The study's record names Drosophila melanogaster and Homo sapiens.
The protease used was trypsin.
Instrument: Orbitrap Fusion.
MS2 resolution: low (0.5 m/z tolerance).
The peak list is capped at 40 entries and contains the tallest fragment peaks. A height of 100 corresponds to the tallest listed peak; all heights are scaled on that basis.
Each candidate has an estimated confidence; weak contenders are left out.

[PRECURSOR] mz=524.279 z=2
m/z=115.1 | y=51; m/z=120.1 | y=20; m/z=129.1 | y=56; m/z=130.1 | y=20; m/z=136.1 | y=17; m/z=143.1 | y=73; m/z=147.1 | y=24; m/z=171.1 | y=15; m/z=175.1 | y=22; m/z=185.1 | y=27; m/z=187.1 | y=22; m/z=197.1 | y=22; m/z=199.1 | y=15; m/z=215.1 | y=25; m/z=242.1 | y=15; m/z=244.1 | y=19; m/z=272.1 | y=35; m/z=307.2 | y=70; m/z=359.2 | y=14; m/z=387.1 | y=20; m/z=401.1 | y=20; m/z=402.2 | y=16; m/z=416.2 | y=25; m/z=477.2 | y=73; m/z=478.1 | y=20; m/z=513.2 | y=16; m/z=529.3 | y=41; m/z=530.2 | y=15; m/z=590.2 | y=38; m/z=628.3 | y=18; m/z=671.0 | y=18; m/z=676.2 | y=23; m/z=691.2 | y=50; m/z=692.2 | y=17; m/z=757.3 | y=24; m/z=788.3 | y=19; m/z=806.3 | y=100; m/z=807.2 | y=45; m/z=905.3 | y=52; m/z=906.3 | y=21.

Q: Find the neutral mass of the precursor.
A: 1046.543 Da, obtained as 2 × (m/z − 1.00728).

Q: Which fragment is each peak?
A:
y1 +K 147.1
y2 +C[+57.0215] 307.2
y4 +GI 477.2
y5 +I 590.2
y6 +T 691.2
y7 +D 806.3
y8 +V 905.3
b2 +AA 143.1
b3 +V 242.1
b7 628.3
y1-H2O 129.1
y7-H2O 788.3
a2 115.1
y4 M+1 478.1
y6 M+1 692.2
y7 M+1 807.2
y8 M+1 906.3

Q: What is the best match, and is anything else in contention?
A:
#1 AAVDTIGIC[+57.0215]K (firm, 99%)